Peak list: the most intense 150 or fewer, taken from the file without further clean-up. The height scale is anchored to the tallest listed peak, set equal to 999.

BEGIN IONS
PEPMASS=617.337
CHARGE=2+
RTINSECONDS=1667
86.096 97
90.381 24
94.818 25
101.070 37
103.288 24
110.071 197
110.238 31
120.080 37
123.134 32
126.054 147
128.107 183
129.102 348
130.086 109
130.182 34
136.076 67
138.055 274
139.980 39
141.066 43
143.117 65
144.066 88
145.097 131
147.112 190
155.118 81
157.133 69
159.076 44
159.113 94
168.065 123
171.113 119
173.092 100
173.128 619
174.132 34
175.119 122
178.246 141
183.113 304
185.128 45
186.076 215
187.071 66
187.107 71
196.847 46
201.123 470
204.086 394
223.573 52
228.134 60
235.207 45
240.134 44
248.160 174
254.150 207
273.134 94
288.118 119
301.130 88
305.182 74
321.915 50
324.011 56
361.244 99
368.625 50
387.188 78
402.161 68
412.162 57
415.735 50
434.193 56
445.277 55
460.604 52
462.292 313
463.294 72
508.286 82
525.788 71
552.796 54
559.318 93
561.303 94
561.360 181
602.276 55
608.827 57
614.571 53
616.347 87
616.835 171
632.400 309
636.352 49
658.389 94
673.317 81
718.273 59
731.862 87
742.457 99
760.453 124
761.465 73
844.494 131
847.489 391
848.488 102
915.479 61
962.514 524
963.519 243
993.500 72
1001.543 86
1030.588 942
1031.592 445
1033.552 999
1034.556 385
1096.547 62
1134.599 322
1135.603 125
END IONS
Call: VTADSQAVTLTK, probability 99%
Formula: C52H92N14O20; Theoretical neutral mass: 1232.6612 Da; Share of listed intensity explained: 55%; Backbone bonds with an ion: 11 of 11; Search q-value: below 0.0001; Measured neutral mass: 1232.659 Da
Ions assigned: 86.096 = immonium L/I; 101.070 = immonium Q; 129.102 = y1-H2O; 130.086 = y1-NH3; 143.117 = internal AV-CO; 145.097 = internal TA-CO; 147.112 = y1; 159.076 = internal AD-CO; 171.113 = internal AV; 173.092 = internal TA; 173.128 = a2; 174.132 = a2 M+1; 183.113 = b2-H2O; 187.071 = internal AD; 201.123 = b2; 248.160 = y2; 254.150 = b3-H2O; 288.118 = internal TAD; 361.244 = y3; 387.188 = b4; 402.161 = internal ADSQ; 415.735 = y8-NH3^2; 462.292 = y4; 463.294 = y4 M+1; 561.360 = y5; 602.276 = b6; 608.827 = prec-NH3^2; 632.400 = y6; 673.317 = b7; 760.453 = y7; 847.489 = y8; 848.488 = y8 M+1; 962.514 = y9; 963.519 = y9 M+1; 1033.552 = y10; 1034.556 = y10 M+1; 1134.599 = y11; 1135.603 = y11 M+1

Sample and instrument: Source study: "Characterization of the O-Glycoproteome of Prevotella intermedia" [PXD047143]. The biological source of the sample is Prevotella intermedia ATCC 25611 = DSM 20706. Recorded for this sample: strain: ATCC 25611. Proteins were cut into peptides with trypsin. Acquisition instrument: Orbitrap Fusion Lumos.